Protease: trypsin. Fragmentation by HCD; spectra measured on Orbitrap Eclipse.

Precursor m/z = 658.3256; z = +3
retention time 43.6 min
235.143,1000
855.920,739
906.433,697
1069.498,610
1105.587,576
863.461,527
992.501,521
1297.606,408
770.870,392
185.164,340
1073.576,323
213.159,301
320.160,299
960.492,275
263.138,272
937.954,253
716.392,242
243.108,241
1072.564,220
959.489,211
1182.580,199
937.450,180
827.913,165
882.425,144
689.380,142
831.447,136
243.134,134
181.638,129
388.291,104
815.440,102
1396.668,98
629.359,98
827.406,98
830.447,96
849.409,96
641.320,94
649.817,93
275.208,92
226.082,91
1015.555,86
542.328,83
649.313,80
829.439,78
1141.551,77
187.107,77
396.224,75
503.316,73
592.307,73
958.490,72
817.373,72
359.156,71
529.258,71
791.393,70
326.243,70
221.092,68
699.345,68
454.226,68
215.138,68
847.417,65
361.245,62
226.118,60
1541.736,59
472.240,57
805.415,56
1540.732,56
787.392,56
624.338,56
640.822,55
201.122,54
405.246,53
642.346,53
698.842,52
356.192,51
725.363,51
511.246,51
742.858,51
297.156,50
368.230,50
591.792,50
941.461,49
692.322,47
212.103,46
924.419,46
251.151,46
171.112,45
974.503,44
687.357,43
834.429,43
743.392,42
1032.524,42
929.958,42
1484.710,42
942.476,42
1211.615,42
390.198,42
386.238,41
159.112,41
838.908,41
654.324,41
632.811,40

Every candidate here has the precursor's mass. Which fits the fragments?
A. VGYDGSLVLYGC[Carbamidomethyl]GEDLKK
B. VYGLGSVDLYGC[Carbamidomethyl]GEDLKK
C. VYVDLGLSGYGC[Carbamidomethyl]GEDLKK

B (VYGLGSVDLYGC[Carbamidomethyl]GEDLKK). The counts of b and y ions that match are 15 for A, 21 for B and 11 for C.

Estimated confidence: near certain
Fragment assignments:
mz,ion
159.112,internal SV-CO
171.112,internal GL
187.107,internal SV
221.092,internal YG
235.143,a2
263.138,b2
275.208,y2
320.160,b3
359.156,internal GSVD
388.291,y3
503.316,y4
591.792,y10²⁺
649.313,y11²⁺
649.817,y11²⁺+i
689.380,y6
698.842,y12²⁺
699.345,y12²⁺+i
770.870,y14²⁺
791.393,b8
827.406,y15²⁺
827.913,y15²⁺+i
849.409,y7
855.920,y16²⁺
906.433,y8
937.450,y17²⁺
937.954,y17²⁺+i
1069.498,y9
1182.580,y10
1297.606,y11
1396.668,y12
1540.732,y14
1541.736,y14+i